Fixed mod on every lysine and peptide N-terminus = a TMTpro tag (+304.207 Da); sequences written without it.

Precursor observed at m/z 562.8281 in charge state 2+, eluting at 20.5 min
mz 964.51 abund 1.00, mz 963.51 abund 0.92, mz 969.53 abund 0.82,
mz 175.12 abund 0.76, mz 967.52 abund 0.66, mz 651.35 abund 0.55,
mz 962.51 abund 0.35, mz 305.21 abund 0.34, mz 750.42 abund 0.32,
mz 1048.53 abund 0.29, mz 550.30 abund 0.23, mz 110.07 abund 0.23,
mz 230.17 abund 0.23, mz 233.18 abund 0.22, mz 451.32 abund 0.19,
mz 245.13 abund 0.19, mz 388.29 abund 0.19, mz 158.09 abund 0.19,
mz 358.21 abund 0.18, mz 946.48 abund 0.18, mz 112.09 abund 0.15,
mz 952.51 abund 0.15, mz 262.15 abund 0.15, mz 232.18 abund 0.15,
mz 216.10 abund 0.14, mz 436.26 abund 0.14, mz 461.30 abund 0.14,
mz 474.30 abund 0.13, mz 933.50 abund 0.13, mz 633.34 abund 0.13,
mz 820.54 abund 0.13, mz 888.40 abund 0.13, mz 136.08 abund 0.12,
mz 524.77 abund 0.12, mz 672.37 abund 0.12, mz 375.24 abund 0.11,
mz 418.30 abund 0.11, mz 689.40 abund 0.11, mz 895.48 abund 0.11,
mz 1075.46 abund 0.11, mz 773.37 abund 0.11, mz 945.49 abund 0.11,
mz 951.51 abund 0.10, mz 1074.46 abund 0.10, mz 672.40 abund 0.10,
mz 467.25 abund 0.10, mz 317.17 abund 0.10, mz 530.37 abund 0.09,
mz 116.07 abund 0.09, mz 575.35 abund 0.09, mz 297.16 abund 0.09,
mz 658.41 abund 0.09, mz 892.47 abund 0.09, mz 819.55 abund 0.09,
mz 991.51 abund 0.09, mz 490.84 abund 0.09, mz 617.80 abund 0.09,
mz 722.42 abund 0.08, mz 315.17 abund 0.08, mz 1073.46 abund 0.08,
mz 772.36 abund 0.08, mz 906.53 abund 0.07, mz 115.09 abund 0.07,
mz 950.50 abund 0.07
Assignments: y1 175.12, b3 651.35, whole tag 305.21, b4 750.42, b2 550.30, y2-17 245.13, y1-17 158.09, y3-17 358.21, immonium R-17 112.09, y2 262.15, b1 436.26, y4 474.30, b6-17 933.50, b3-18 633.34, y6-17 672.37, y3 375.24, y6 689.40, y5 575.35, internal-NTV-18 297.16, a4 722.42, internal-NTV 315.17
Proposed peptide: MNTVLSR (confident)
Calculated mass: 1123.6344 Da
Error: +6.4 ppm
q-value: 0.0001
Protein's organism: Mus musculus
Precursor neutral mass: 1123.642 Da

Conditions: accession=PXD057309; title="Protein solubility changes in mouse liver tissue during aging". Sample organism: Mus musculus. Liver fractions run on short gels, in-gel trypsin digestion, TMT 18-plex labelling, pooled, basic pH reverse-phase offline fractionation, nano C18 acidic LC-MS/MS (90 min) in data-dependent HCD mode. Experimental condition: run type: fraction series; material: liver; fraction: 48. Protein digestion was performed with trypsin. The instrument was Orbitrap Exploris 480, and the fragmentation method was HCD.